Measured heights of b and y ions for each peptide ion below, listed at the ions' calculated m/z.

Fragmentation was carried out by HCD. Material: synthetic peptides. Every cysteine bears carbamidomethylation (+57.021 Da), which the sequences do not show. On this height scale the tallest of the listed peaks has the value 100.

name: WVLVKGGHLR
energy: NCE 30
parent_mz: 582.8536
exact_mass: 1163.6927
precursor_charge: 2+
msms:
- {x: 990.588, rel_int: 6, assignment: "b9"}
- {x: 978.621, rel_int: 6, assignment: "y9"}
- {x: 879.552, rel_int: 93, assignment: "y8"}
- {x: 766.468, rel_int: 63, assignment: "y7"}
- {x: 683.424, rel_int: 2, assignment: "b6"}
- {x: 667.400, rel_int: 91, assignment: "y6"}
- {x: 626.402, rel_int: 1, assignment: "b5"}
- {x: 539.305, rel_int: 92, assignment: "y5"}
- {x: 498.307, rel_int: 10, assignment: "b4"}
- {x: 489.814, rel_int: 39, assignment: "y9²⁺"}
- {x: 482.283, rel_int: 9, assignment: "y4"}
- {x: 440.280, rel_int: 100, assignment: "y8²⁺"}
- {x: 425.262, rel_int: 3, assignment: "y3"}
- {x: 399.239, rel_int: 58, assignment: "b3"}
- {x: 383.738, rel_int: 11, assignment: "y7²⁺"}
- {x: 334.204, rel_int: 24, assignment: "y6²⁺"}
- {x: 288.203, rel_int: 4, assignment: "y2"}
- {x: 286.155, rel_int: 98, assignment: "b2"}
- {x: 175.119, rel_int: 19, assignment: "y1"}

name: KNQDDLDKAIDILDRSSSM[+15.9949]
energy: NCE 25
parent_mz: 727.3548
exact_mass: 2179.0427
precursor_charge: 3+
msms:
- {x: 1223.594, rel_int: 17, assignment: "y11"}
- {x: 1039.472, rel_int: 100, assignment: "y9"}
- {x: 1026.481, rel_int: 99, assignment: "y18²⁺"}
- {x: 1008.006, rel_int: 31, assignment: "b18²⁺"}
- {x: 964.490, rel_int: 25, assignment: "b17²⁺"}
- {x: 957.464, rel_int: 25, assignment: "b8"}
- {x: 924.445, rel_int: 53, assignment: "y8"}
- {x: 920.974, rel_int: 11, assignment: "b16²⁺"}
- {x: 847.917, rel_int: 20, assignment: "y15²⁺"}
- {x: 829.369, rel_int: 30, assignment: "b7"}
- {x: 811.361, rel_int: 95, assignment: "y7"}
- {x: 790.403, rel_int: 14, assignment: "y14²⁺"}
- {x: 741.894, rel_int: 24, assignment: "b13²⁺"}
- {x: 714.342, rel_int: 19, assignment: "b6"}
- {x: 698.277, rel_int: 62, assignment: "y6"}
- {x: 685.352, rel_int: 79, assignment: "b12²⁺"}
- {x: 676.348, rel_int: 24, assignment: "y12²⁺"}
- {x: 628.810, rel_int: 99, assignment: "b11²⁺"}
- {x: 601.258, rel_int: 15, assignment: "b5"}
- {x: 583.250, rel_int: 15, assignment: "y5"}
- {x: 571.296, rel_int: 78, assignment: "b10²⁺"}
- {x: 514.754, rel_int: 63, assignment: "b9²⁺"}
- {x: 479.235, rel_int: 11, assignment: "b8²⁺"}
- {x: 253.085, rel_int: 27, assignment: "y2"}
- {x: 166.053, rel_int: 88, assignment: "y1"}

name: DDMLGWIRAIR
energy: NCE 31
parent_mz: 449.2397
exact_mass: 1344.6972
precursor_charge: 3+
msms:
- {x: 615.842, rel_int: 4, assignment: "y10²⁺"}
- {x: 558.329, rel_int: 68, assignment: "y9²⁺"}
- {x: 492.809, rel_int: 100, assignment: "y8²⁺"}
- {x: 436.267, rel_int: 96, assignment: "y7²⁺"}
- {x: 407.756, rel_int: 6, assignment: "y6²⁺"}
- {x: 359.240, rel_int: 3, assignment: "y3"}
- {x: 314.716, rel_int: 4, assignment: "y5²⁺"}
- {x: 231.061, rel_int: 18, assignment: "b2"}
- {x: 175.119, rel_int: 22, assignment: "y1"}

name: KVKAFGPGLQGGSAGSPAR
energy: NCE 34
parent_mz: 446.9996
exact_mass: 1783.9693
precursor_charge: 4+
msms:
- {x: 1026.609, rel_int: 1, assignment: "b10"}
- {x: 1000.517, rel_int: 1, assignment: "y11"}
- {x: 898.551, rel_int: 5, assignment: "b9"}
- {x: 785.467, rel_int: 6, assignment: "b8"}
- {x: 759.374, rel_int: 5, assignment: "y9"}
- {x: 702.353, rel_int: 2, assignment: "y8"}
- {x: 645.331, rel_int: 8, assignment: "y7"}
- {x: 631.393, rel_int: 5, assignment: "b6"}
- {x: 614.346, rel_int: 4, assignment: "b13²⁺"}
- {x: 574.371, rel_int: 3, assignment: "b5"}
- {x: 570.830, rel_int: 5, assignment: "b12²⁺"}
- {x: 558.299, rel_int: 24, assignment: "y6"}
- {x: 542.319, rel_int: 3, assignment: "b11²⁺"}
- {x: 513.808, rel_int: 7, assignment: "b10²⁺"}
- {x: 487.262, rel_int: 100, assignment: "y5"}
- {x: 449.779, rel_int: 23, assignment: "b9²⁺"}
- {x: 430.241, rel_int: 22, assignment: "y4"}
- {x: 409.900, rel_int: 1, assignment: "b13³⁺"}
- {x: 393.237, rel_int: 14, assignment: "b8²⁺"}
- {x: 364.726, rel_int: 1, assignment: "b7²⁺"}
- {x: 361.882, rel_int: 3, assignment: "b11³⁺"}
- {x: 356.266, rel_int: 2, assignment: "b3"}
- {x: 343.209, rel_int: 62, assignment: "y3"}
- {x: 342.875, rel_int: 2, assignment: "b10³⁺"}
- {x: 323.169, rel_int: 1, assignment: "y7²⁺"}
- {x: 279.653, rel_int: 1, assignment: "y6²⁺"}
- {x: 246.156, rel_int: 10, assignment: "y2"}
- {x: 244.135, rel_int: 1, assignment: "y5²⁺"}
- {x: 228.171, rel_int: 4, assignment: "b2"}
- {x: 215.624, rel_int: 4, assignment: "y4²⁺"}
- {x: 175.119, rel_int: 22, assignment: "y1"}
- {x: 172.108, rel_int: 24, assignment: "y3²⁺"}

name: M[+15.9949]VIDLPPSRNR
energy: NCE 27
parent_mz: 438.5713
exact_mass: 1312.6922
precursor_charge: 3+
msms:
- {x: 726.401, rel_int: 2, assignment: "y6"}
- {x: 629.348, rel_int: 2, assignment: "y5"}
- {x: 583.836, rel_int: 18, assignment: "y10²⁺"}
- {x: 570.298, rel_int: 4, assignment: "b10²⁺"}
- {x: 534.301, rel_int: 100, assignment: "y9²⁺"}
- {x: 477.759, rel_int: 47, assignment: "y8²⁺"}
- {x: 475.222, rel_int: 2, assignment: "b4"}
- {x: 420.246, rel_int: 71, assignment: "y7²⁺"}
- {x: 363.704, rel_int: 33, assignment: "y6²⁺"}
- {x: 360.195, rel_int: 6, assignment: "b3"}
- {x: 315.178, rel_int: 2, assignment: "y5²⁺"}
- {x: 289.162, rel_int: 1, assignment: "y2"}
- {x: 247.111, rel_int: 12, assignment: "b2"}
- {x: 175.119, rel_int: 6, assignment: "y1"}

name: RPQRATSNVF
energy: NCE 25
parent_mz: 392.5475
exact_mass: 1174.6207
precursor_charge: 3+
msms:
- {x: 911.481, rel_int: 1, assignment: "b8"}
- {x: 538.321, rel_int: 1, assignment: "b4"}
- {x: 505.778, rel_int: 43, assignment: "b9²⁺"}
- {x: 456.244, rel_int: 100, assignment: "b8²⁺"}
- {x: 399.222, rel_int: 5, assignment: "b7²⁺"}
- {x: 355.706, rel_int: 2, assignment: "b6²⁺"}
- {x: 305.183, rel_int: 1, assignment: "b5²⁺"}
- {x: 269.664, rel_int: 1, assignment: "b4²⁺"}
- {x: 265.155, rel_int: 1, assignment: "y2"}
- {x: 254.161, rel_int: 1, assignment: "b2"}
- {x: 166.086, rel_int: 33, assignment: "y1"}

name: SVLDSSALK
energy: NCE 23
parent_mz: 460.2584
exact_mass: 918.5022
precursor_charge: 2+
msms:
- {x: 832.477, rel_int: 1, assignment: "y8"}
- {x: 773.404, rel_int: 1, assignment: "b8"}
- {x: 733.409, rel_int: 100, assignment: "y7"}
- {x: 620.325, rel_int: 24, assignment: "y6"}
- {x: 505.298, rel_int: 8, assignment: "y5"}
- {x: 418.266, rel_int: 1, assignment: "y4"}
- {x: 416.742, rel_int: 2, assignment: "y8²⁺"}
- {x: 415.219, rel_int: 1, assignment: "b4"}
- {x: 367.208, rel_int: 8, assignment: "y7²⁺"}
- {x: 331.234, rel_int: 1, assignment: "y3"}
- {x: 300.192, rel_int: 3, assignment: "b3"}
- {x: 260.197, rel_int: 1, assignment: "y2"}
- {x: 187.108, rel_int: 38, assignment: "b2"}
- {x: 147.113, rel_int: 2, assignment: "y1"}

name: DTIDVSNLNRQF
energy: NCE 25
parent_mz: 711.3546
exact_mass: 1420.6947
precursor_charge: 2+
msms:
- {x: 1256.623, rel_int: 2, assignment: "b11"}
- {x: 1205.627, rel_int: 6, assignment: "y10"}
- {x: 1128.564, rel_int: 12, assignment: "b10"}
- {x: 1092.543, rel_int: 48, assignment: "y9"}
- {x: 977.516, rel_int: 24, assignment: "y8"}
- {x: 972.463, rel_int: 1, assignment: "b9"}
- {x: 878.448, rel_int: 100, assignment: "y7"}
- {x: 858.420, rel_int: 7, assignment: "b8"}
- {x: 791.416, rel_int: 26, assignment: "y6"}
- {x: 745.336, rel_int: 2, assignment: "b7"}
- {x: 677.373, rel_int: 17, assignment: "y5"}
- {x: 631.293, rel_int: 6, assignment: "b6"}
- {x: 628.815, rel_int: 4, assignment: "b11²⁺"}
- {x: 603.317, rel_int: 11, assignment: "y10²⁺"}
- {x: 564.786, rel_int: 6, assignment: "b10²⁺"}
- {x: 564.289, rel_int: 39, assignment: "y4"}
- {x: 546.775, rel_int: 1, assignment: "y9²⁺"}
- {x: 544.261, rel_int: 26, assignment: "b5"}
- {x: 489.262, rel_int: 2, assignment: "y8²⁺"}
- {x: 450.246, rel_int: 15, assignment: "y3"}
- {x: 445.193, rel_int: 69, assignment: "b4"}
- {x: 439.728, rel_int: 1, assignment: "y7²⁺"}
- {x: 330.166, rel_int: 13, assignment: "b3"}
- {x: 294.145, rel_int: 8, assignment: "y2"}
- {x: 217.082, rel_int: 32, assignment: "b2"}
- {x: 166.086, rel_int: 4, assignment: "y1"}

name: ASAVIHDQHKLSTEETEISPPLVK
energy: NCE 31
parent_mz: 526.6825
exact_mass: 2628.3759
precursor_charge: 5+
msms:
- {x: 959.469, rel_int: 6, assignment: "b9"}
- {x: 938.955, rel_int: 14, assignment: "b17²⁺"}
- {x: 874.434, rel_int: 17, assignment: "b16²⁺"}
- {x: 823.910, rel_int: 21, assignment: "b15²⁺"}
- {x: 822.410, rel_int: 7, assignment: "b8"}
- {x: 795.408, rel_int: 8, assignment: "b22³⁺"}
- {x: 759.389, rel_int: 15, assignment: "b14²⁺"}
- {x: 753.487, rel_int: 20, assignment: "y7"}
- {x: 725.362, rel_int: 7, assignment: "b20³⁺"}
- {x: 694.352, rel_int: 10, assignment: "b7"}
- {x: 684.360, rel_int: 5, assignment: "y18³⁺"}
- {x: 671.859, rel_int: 4, assignment: "y12²⁺"}
- {x: 644.344, rel_int: 5, assignment: "b12²⁺"}
- {x: 640.403, rel_int: 72, assignment: "y6"}
- {x: 626.306, rel_int: 13, assignment: "b17³⁺"}
- {x: 583.292, rel_int: 12, assignment: "b16³⁺"}
- {x: 553.371, rel_int: 100, assignment: "y5"}
- {x: 549.609, rel_int: 7, assignment: "b15³⁺"}
- {x: 480.238, rel_int: 5, assignment: "b9²⁺"}
- {x: 456.318, rel_int: 45, assignment: "y4"}
- {x: 442.266, rel_int: 13, assignment: "b5"}
- {x: 359.265, rel_int: 3, assignment: "y3"}
- {x: 329.182, rel_int: 12, assignment: "b4"}
- {x: 320.705, rel_int: 12, assignment: "y6²⁺"}
- {x: 277.189, rel_int: 39, assignment: "y5²⁺"}
- {x: 246.181, rel_int: 10, assignment: "y2"}
- {x: 230.114, rel_int: 6, assignment: "b3"}
- {x: 159.076, rel_int: 25, assignment: "b2"}
- {x: 147.113, rel_int: 28, assignment: "y1"}

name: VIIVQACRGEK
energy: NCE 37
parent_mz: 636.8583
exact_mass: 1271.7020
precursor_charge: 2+
msms:
- {x: 1173.641, rel_int: 3, assignment: "y10"}
- {x: 1126.604, rel_int: 2, assignment: "b10"}
- {x: 1060.557, rel_int: 60, assignment: "y9"}
- {x: 947.473, rel_int: 74, assignment: "y8"}
- {x: 848.404, rel_int: 62, assignment: "y7"}
- {x: 720.346, rel_int: 44, assignment: "y6"}
- {x: 649.309, rel_int: 11, assignment: "y5"}
- {x: 587.324, rel_int: 3, assignment: "y10²⁺"}
- {x: 530.782, rel_int: 13, assignment: "y9²⁺"}
- {x: 489.278, rel_int: 5, assignment: "y4"}
- {x: 474.240, rel_int: 17, assignment: "y8²⁺"}
- {x: 425.312, rel_int: 2, assignment: "b4"}
- {x: 424.706, rel_int: 8, assignment: "y7²⁺"}
- {x: 333.177, rel_int: 3, assignment: "y3"}
- {x: 326.244, rel_int: 25, assignment: "b3"}
- {x: 276.155, rel_int: 1, assignment: "y2"}
- {x: 213.160, rel_int: 100, assignment: "b2"}
- {x: 147.113, rel_int: 8, assignment: "y1"}

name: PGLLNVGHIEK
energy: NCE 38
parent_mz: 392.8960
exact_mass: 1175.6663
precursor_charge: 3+
msms:
- {x: 909.515, rel_int: 6, assignment: "y8"}
- {x: 796.431, rel_int: 18, assignment: "y7"}
- {x: 788.441, rel_int: 2, assignment: "b8"}
- {x: 682.388, rel_int: 14, assignment: "y6"}
- {x: 594.361, rel_int: 1, assignment: "b6"}
- {x: 583.320, rel_int: 40, assignment: "y5"}
- {x: 526.298, rel_int: 15, assignment: "y4"}
- {x: 495.293, rel_int: 18, assignment: "b5"}
- {x: 451.266, rel_int: 1, assignment: "b9²⁺"}
- {x: 394.724, rel_int: 1, assignment: "b8²⁺"}
- {x: 389.239, rel_int: 30, assignment: "y3"}
- {x: 381.250, rel_int: 19, assignment: "b4"}
- {x: 292.164, rel_int: 5, assignment: "y5²⁺"}
- {x: 276.155, rel_int: 20, assignment: "y2"}
- {x: 268.166, rel_int: 99, assignment: "b3"}
- {x: 263.653, rel_int: 7, assignment: "y4²⁺"}
- {x: 155.081, rel_int: 100, assignment: "b2"}
- {x: 147.113, rel_int: 32, assignment: "y1"}

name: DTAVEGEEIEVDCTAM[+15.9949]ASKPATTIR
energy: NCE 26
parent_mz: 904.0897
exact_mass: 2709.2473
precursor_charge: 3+
msms:
- {x: 1212.075, rel_int: 12, assignment: "y22²⁺"}
- {x: 1162.541, rel_int: 85, assignment: "y21²⁺"}
- {x: 1098.020, rel_int: 100, assignment: "y20²⁺"}
- {x: 1069.509, rel_int: 18, assignment: "y19²⁺"}
- {x: 1004.988, rel_int: 39, assignment: "y18²⁺"}
- {x: 940.466, rel_int: 21, assignment: "y17²⁺"}
- {x: 883.924, rel_int: 52, assignment: "y16²⁺"}
- {x: 819.403, rel_int: 28, assignment: "y15²⁺"}
- {x: 769.869, rel_int: 25, assignment: "y14²⁺"}
- {x: 658.388, rel_int: 35, assignment: "y6"}
- {x: 387.187, rel_int: 42, assignment: "b4"}
- {x: 288.119, rel_int: 77, assignment: "b3"}
- {x: 217.082, rel_int: 12, assignment: "b2"}
- {x: 175.119, rel_int: 12, assignment: "y1"}

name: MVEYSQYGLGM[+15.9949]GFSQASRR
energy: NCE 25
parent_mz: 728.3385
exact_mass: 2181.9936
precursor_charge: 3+
msms:
- {x: 1026.484, rel_int: 16, assignment: "y18²⁺"}
- {x: 976.950, rel_int: 100, assignment: "y17²⁺"}
- {x: 912.428, rel_int: 45, assignment: "y16²⁺"}
- {x: 830.897, rel_int: 39, assignment: "y15²⁺"}
- {x: 787.381, rel_int: 11, assignment: "y14²⁺"}
- {x: 723.351, rel_int: 16, assignment: "y13²⁺"}
- {x: 641.820, rel_int: 13, assignment: "y12²⁺"}
- {x: 613.309, rel_int: 1, assignment: "y11²⁺"}
- {x: 556.767, rel_int: 3, assignment: "y10²⁺"}
- {x: 523.222, rel_int: 1, assignment: "b4"}
- {x: 360.159, rel_int: 11, assignment: "b3"}
- {x: 231.116, rel_int: 20, assignment: "b2"}

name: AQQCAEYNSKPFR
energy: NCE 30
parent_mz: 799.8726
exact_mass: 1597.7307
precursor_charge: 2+
msms:
- {x: 1399.642, rel_int: 46, assignment: "y11"}
- {x: 1271.584, rel_int: 72, assignment: "y10"}
- {x: 1111.553, rel_int: 53, assignment: "y9"}
- {x: 1040.516, rel_int: 40, assignment: "y8"}
- {x: 911.473, rel_int: 45, assignment: "y7"}
- {x: 764.354, rel_int: 14, assignment: "y12²⁺"}
- {x: 748.410, rel_int: 18, assignment: "y6"}
- {x: 700.325, rel_int: 38, assignment: "y11²⁺"}
- {x: 636.296, rel_int: 23, assignment: "y10²⁺"}
- {x: 634.367, rel_int: 12, assignment: "y5"}
- {x: 419.240, rel_int: 100, assignment: "y3"}
- {x: 328.162, rel_int: 24, assignment: "b3"}
- {x: 200.103, rel_int: 45, assignment: "b2"}
- {x: 175.119, rel_int: 22, assignment: "y1"}